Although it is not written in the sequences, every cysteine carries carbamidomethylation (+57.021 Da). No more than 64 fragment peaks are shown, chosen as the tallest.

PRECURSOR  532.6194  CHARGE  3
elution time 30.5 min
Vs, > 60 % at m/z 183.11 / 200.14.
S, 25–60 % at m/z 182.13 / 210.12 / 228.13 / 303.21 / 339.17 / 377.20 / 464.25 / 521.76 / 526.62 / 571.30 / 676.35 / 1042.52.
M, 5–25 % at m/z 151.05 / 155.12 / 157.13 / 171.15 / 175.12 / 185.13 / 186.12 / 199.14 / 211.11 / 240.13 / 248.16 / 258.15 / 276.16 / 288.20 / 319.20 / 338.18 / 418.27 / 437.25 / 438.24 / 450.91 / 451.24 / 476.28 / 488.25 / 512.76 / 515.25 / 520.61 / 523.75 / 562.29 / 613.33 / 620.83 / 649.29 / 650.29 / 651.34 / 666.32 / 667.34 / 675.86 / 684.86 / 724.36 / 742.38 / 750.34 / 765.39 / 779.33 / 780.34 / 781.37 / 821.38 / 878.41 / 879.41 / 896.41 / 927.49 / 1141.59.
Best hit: QVQVVDGKEHVTEK
Confidence in the match: 0.99
Could also be: -
Modifications: none; Calculated mass: 1594.8315 Da; Error: +3.1 ppm; Share of listed intensity explained: 61%; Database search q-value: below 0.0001; Residues whose order the peaks leave open: Q1-V2, G7-K8, E13-K14
Ion assignments:
171.15 VV-CO internal
186.12 GK internal
199.14 VV internal
200.14 a(2)+
210.12 b(2)-H2O+
211.11 b(2)-NH3+
228.13 b(2)+
258.15 y(2)-H2O+
276.16 y(2)+
338.18 b(3)-H2O+
339.17 b(3)-NH3+
377.20 y(3)+
437.25 b(4)-H2O+
438.24 b(4)-NH3+
464.25 y(8)++
476.28 y(4)+
512.76 y(9)-H2O++
521.76 y(9)++
526.62 precursor-H2O+++
562.29 y(10)-H2O++
571.30 y(10)++
613.33 y(5)+
620.83 y(11)++
651.34 b(6)-H2O+
675.86 y(12)-H2O++
676.35 y(12)-NH3++
684.86 y(12)++
724.36 y(6)-H2O+
742.38 y(6)+
927.49 y(8)+
1042.52 y(9)+
1141.59 y(10)+

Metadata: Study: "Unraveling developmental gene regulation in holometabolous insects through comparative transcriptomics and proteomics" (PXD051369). The sample under study is from Bombyx mori. Recorded for this sample: material: whole animal; time: pupa, day 3 post-pupation; stage: pupa. The sample was digested using trypsin. The measurements used Orbitrap Exploris 480 as the mass spectrometer and HCD for fragmentation.